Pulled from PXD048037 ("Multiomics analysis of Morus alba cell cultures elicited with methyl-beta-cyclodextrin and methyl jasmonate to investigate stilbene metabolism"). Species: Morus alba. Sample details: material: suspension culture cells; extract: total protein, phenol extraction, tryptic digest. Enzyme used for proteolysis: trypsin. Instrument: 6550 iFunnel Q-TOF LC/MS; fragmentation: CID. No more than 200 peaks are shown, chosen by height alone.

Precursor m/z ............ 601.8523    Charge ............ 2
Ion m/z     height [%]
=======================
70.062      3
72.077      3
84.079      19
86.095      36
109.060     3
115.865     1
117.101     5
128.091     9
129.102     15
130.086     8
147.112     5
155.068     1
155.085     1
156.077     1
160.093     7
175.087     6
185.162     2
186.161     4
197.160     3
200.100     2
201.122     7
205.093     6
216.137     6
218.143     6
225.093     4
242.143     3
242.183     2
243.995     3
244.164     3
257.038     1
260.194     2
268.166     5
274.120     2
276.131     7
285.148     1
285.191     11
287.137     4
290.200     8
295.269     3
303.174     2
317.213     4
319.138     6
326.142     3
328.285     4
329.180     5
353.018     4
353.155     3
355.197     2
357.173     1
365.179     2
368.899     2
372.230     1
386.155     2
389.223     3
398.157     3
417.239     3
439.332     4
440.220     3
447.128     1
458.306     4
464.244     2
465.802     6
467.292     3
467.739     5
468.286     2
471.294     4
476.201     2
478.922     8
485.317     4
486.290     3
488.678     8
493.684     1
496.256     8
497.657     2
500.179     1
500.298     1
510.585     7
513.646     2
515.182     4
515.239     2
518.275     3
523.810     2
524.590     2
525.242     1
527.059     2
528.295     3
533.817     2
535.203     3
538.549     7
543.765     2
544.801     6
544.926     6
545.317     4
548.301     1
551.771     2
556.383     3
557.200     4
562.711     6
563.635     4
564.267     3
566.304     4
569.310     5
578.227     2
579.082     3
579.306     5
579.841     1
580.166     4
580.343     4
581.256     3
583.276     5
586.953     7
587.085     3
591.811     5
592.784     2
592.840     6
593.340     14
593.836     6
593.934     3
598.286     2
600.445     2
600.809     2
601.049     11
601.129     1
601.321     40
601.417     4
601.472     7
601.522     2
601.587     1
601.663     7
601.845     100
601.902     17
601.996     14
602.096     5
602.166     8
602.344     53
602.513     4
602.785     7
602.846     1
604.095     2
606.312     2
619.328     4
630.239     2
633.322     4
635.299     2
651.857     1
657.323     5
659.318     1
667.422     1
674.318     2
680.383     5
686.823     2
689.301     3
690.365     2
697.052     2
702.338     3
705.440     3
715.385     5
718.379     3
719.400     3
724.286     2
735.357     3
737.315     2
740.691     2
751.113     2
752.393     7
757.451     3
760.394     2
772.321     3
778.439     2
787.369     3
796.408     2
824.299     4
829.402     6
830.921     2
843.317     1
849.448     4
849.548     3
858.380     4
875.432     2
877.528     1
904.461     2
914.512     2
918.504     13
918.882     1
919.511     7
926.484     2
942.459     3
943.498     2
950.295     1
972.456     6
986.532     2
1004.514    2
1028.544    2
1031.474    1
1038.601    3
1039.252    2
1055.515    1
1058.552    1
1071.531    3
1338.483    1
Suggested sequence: IK[Carbamyl]SLVTEELK
Assignment confidence: 50%
Runners-up: none in contention
Marked peaks: 147.112 (y1), 260.194 (y2), 518.275 (y4), 619.328 (y5), 918.504 (y8), 545.317 (y9++), 285.191 (b2), 372.230 (b3), 485.317 (b4), 943.498 (b8), 129.102 (y1-H2O), 130.086 (y1-NH3), 242.183 (y2-H2O), 268.166 (b2-NH3), 355.197 (b3-NH3), 467.292 (b4-H2O), 468.286 (b4-NH3), 667.422 (b6-H2O), 926.484 (b8-NH3), 1038.601 (b9-H2O), 592.840 (prec-H2O++), 593.340 (prec-NH3++), 471.294 (internal K[Carbamyl]SLV), 86.095 (L/I immonium), 593.836 (prec-NH3++ iso1), 919.511 (y8 iso1)